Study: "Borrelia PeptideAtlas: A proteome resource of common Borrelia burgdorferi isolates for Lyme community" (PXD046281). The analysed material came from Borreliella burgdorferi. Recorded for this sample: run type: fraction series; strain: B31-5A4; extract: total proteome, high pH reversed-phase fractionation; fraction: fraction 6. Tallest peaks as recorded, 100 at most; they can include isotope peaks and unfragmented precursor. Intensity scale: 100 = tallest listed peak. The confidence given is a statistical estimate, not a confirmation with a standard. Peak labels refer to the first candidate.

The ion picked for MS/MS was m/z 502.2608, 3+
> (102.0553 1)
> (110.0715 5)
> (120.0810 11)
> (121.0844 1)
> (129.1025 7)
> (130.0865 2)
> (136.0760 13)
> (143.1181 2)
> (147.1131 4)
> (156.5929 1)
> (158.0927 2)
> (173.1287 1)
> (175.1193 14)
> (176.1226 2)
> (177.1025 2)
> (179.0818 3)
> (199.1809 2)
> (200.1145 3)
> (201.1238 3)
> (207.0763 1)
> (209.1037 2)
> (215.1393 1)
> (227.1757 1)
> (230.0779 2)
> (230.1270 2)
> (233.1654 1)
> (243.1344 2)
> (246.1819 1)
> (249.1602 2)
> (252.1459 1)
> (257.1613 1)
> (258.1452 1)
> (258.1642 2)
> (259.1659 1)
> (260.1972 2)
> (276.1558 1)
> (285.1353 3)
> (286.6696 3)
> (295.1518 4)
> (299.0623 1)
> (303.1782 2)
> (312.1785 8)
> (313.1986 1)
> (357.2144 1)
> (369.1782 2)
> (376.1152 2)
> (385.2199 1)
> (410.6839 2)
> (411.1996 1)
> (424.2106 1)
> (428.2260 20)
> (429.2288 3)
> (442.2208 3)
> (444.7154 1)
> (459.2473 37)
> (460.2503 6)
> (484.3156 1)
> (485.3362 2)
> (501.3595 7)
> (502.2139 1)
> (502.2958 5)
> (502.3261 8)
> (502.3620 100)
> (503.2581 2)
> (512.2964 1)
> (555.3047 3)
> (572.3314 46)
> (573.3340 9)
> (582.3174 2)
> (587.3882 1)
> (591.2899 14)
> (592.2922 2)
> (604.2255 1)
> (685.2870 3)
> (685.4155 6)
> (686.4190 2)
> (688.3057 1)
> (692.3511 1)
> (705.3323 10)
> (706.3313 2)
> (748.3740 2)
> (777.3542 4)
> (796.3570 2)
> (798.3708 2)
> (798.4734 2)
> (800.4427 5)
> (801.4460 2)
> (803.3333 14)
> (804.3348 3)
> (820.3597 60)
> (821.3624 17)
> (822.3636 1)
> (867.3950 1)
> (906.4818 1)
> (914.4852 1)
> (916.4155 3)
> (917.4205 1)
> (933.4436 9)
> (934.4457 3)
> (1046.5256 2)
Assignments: [(175.1193, "y1"), (312.1785, "y2"), (156.5929, "y2++"), (459.2473, "y3"), (230.1270, "y3++"), (572.3314, "y4"), (286.6696, "y4++"), (685.4155, "y5"), (800.4427, "y6"), (1046.5256, "b8"), (158.0927, "y1-NH3"), (295.1518, "y2-NH3"), (442.2208, "y3-NH3"), (555.3047, "y4-NH3"), (916.4155, "b7-NH3"), (199.1809, "int II-CO"), (227.1757, "int II"), (285.1353, "int FH"), (110.0715, "Imm-H"), (120.0810, "Imm-F"), (136.0760, "Imm-Y"), (121.0844, "Imm-F 13C"), (176.1226, "y1 13C"), (460.2503, "y3 13C"), (573.3340, "y4 13C"), (686.4190, "y5 13C"), (801.4460, "y6 13C"), (917.4205, "b7-NH3 13C")]
Candidate: (+42.01)-RLDYN(+0.98)DIIFHR
Chance of being right: 90%
Mods: acetylation on the N-terminus and deamidation on N5; Error: +9.0 ppm; Bonds covered: 6 of 10